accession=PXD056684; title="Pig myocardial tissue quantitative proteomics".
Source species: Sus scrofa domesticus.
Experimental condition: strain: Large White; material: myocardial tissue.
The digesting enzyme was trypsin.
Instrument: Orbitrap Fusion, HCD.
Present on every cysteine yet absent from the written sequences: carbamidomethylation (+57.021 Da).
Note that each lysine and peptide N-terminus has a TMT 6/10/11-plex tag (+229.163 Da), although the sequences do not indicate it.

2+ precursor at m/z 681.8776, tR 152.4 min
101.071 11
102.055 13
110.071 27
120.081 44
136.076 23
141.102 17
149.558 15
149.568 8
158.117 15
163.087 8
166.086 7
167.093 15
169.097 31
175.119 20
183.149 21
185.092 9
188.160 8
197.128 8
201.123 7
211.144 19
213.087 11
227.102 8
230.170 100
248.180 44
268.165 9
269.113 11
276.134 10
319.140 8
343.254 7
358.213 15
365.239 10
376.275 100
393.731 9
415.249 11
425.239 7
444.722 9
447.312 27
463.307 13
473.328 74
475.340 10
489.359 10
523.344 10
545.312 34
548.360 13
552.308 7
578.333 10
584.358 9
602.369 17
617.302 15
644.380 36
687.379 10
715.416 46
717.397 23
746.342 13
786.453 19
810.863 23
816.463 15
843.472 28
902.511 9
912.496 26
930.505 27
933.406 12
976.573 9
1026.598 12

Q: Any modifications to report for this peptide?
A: No modification to report.

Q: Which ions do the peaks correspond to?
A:
166.086,y1 +F
545.312,b3 +SVE
644.380,b4 +V
715.416,b5 +A
786.453,b6 +A
843.472,b7 +G
930.505,b8 +S
912.496,b8-H2O
902.511,a8
268.165,internal-PAV
102.055,E immonium
120.081,F immonium
230.170,intact tag

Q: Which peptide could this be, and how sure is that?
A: SVEVAAGSPAVF (very strong)